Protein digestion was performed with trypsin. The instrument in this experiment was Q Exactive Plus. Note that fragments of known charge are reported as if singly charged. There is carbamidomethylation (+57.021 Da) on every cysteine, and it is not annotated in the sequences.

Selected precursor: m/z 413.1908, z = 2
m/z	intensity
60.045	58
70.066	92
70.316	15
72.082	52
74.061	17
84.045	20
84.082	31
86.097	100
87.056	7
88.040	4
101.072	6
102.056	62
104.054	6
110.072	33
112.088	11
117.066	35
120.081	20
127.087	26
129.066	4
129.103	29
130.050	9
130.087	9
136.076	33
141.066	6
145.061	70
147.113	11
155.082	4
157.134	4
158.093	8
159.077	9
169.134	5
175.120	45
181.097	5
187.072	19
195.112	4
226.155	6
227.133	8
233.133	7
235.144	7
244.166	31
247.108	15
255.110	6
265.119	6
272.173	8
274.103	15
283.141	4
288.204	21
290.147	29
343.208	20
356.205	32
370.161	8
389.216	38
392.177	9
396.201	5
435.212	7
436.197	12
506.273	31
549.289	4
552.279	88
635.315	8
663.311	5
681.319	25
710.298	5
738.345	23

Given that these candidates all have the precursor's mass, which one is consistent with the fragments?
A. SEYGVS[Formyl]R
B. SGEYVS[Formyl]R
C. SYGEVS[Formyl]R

Option B. Ion types: b and y; matched: 4 for A, 8 for B and 4 for C.

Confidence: 90%
Marked peaks:
552.279 → y4
145.061 → b2
102.056 → immonium E
60.045 → a1
72.082 → immonium V
175.120 → y1
389.216 → y3
117.066 → a2
136.076 → immonium Y
290.147 → y2
681.319 → y5
738.345 → y6
84.045 → immonium E-H2O
274.103 → b3
112.088 → immonium R-NH3
158.093 → y1-NH3
663.311 → y5-H2O